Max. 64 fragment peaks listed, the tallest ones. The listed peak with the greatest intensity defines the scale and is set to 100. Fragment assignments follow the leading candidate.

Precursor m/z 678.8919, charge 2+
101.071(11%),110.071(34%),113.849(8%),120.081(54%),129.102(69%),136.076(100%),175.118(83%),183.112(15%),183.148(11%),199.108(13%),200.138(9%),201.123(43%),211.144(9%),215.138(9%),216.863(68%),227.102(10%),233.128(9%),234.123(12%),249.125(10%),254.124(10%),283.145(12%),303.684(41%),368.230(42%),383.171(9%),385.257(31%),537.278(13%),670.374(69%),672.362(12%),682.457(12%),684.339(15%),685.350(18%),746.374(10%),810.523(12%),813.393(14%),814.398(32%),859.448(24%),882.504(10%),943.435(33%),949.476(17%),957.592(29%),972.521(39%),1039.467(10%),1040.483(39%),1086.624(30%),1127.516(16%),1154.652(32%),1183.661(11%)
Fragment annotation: 175.118 is y1+ +R; 385.257 is y3+ +PI; 682.457 is y6+ +AIL; 810.523 is y7+ +Q; 957.592 is y8+ +F; 1086.624 is y9+ +E; 859.448 is b7+; 972.521 is b8+ +L; 368.230 is y3-NH3+; 254.124 is b2-NH3+; 383.171 is b3-NH3+; 670.374 is p-NH3++; 101.071 is imm. Q; 120.081 is imm. F
Top hit: NREFQAILPIR [0.99]
Precursor error: +1.4 ppm; Matched intensity: 37%; Bonds covered: 7 of 10; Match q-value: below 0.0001; Protein: DNA gyrase subunit B (gyrB, A0AAX1K3A2); Residues: 448-458; Precursor neutral mass: 1355.769 Da; Order taken from the database: N1-R2, A6-I7, P9-I10

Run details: Species sampled: Streptococcus mutans serotype C. Sample details: material: cytoplasmic membrane; medium: Terleckyj defined medium; genotype: wild type. For digestion, trypsin was used. The instrument used was Q Exactive HF.